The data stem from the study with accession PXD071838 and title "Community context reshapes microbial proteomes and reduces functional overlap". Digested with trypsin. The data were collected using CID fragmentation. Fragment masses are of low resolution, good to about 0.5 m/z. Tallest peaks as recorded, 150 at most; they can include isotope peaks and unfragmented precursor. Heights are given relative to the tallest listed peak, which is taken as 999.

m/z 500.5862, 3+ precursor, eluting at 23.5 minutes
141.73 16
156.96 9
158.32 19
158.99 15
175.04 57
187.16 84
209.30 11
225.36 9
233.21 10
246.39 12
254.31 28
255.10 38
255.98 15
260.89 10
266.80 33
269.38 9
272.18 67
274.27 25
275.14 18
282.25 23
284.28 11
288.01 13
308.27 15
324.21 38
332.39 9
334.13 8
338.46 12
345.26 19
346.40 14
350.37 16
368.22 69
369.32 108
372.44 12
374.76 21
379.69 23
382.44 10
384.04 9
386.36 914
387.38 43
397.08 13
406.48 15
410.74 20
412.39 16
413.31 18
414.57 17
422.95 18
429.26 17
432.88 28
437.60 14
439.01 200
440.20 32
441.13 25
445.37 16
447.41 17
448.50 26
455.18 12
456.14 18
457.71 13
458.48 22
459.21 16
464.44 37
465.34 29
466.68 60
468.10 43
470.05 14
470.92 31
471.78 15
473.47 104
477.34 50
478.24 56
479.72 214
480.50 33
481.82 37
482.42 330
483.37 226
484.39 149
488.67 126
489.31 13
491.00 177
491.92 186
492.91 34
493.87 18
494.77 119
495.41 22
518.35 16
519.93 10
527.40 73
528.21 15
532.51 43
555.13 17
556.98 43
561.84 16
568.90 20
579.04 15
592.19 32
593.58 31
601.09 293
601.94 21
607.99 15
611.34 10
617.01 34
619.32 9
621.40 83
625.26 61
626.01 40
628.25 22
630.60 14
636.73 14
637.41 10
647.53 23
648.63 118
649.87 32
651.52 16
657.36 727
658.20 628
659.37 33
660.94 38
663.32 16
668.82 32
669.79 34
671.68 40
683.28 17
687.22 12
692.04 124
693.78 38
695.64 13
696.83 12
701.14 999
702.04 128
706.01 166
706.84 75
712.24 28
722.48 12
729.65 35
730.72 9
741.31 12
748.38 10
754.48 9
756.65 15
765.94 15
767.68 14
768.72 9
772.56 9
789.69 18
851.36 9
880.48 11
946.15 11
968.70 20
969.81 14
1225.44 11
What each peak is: 532.51 y5; 647.53 y6; 527.40 y10^2; 601.09 y11^2; 657.36 y12^2; 439.01 y12^3; 701.14 y13^2; 187.16 b2; 692.04 y13-H2O^2; 282.25 b3-H2O; 272.18 a3; 648.63 y12-H2O^2 or y12-NH3^2; 494.77 prec-H2O^3
Peptide: VSIM(ox)TM(ox)ASDSAVKK (confidence 0.99)
Modifications: oxidation on M4 and oxidation on M6; Elemental formula: C61H110N16O23S2; Intensity explained: 32%; Backbone bonds with an ion: 6 of 13; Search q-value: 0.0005; Protein match: Alanine--tRNA ligase (alaS, A0A1M5ZIY5); Position in protein: 819-832; Taxon: Butyrivibrio fibrisolvens; Measured neutral mass: 1498.737 Da